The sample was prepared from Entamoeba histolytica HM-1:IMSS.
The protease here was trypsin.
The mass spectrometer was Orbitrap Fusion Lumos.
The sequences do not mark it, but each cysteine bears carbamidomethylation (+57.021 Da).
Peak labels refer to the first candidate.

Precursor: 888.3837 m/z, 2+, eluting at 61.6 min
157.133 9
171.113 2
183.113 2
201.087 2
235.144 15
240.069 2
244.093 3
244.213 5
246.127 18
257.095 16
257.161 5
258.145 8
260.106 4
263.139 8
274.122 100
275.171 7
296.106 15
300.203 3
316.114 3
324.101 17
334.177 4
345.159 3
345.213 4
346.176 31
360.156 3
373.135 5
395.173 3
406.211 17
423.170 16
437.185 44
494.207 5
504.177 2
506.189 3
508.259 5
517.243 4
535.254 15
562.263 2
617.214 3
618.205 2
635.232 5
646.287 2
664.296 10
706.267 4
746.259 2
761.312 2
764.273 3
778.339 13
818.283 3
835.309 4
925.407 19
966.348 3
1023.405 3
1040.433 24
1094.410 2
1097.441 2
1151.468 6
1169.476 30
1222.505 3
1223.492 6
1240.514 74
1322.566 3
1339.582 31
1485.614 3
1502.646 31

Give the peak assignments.
internal-VA: 171.11
internal-AE: 201.09
internal-YV-CO: 235.14
internal-NE: 244.09
a2: 246.13
y2-H2O: 257.16
y2-NH3: 258.15
internal-MQ: 260.11
internal-YV: 263.14
b2: 274.12
y2: 275.17
internal-CY-CO: 296.11
internal-AED: 316.11
internal-CY: 324.10
internal-YVA: 334.18
internal-NEE: 373.14
y3: 406.21
internal-CYV: 423.17
b3: 437.19
internal-CYVA: 494.21
internal-NEEM: 504.18
internal-EDFN: 506.19
y4-H2O: 517.24
y4: 535.25
y5-H2O: 646.29
y5: 664.30
y6-NH3: 761.31
y6: 778.34
y7: 925.41
y8-NH3: 1023.41
y8: 1040.43
y9-H2O: 1151.47
y9: 1169.48
y10-H2O: 1222.51
b10-H2O: 1223.49
y10: 1240.51
y11-NH3: 1322.57
y11: 1339.58
y12-NH3: 1485.61
y12: 1502.65

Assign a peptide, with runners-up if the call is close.
- LCYVAEDFNEEMQK | 0.99

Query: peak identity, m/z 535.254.
The ion at m/z 535.254 is y4, corresponding to the last 4 residues (EMQK), charge 1+.

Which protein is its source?
Actin (EHI_107290, P11426), residues 217 to 230; number of other genes with the same peptide: 1.

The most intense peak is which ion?
The peak at m/z 274.122 is assigned to b2, which represents the first 2 residues (LC), charge 1+.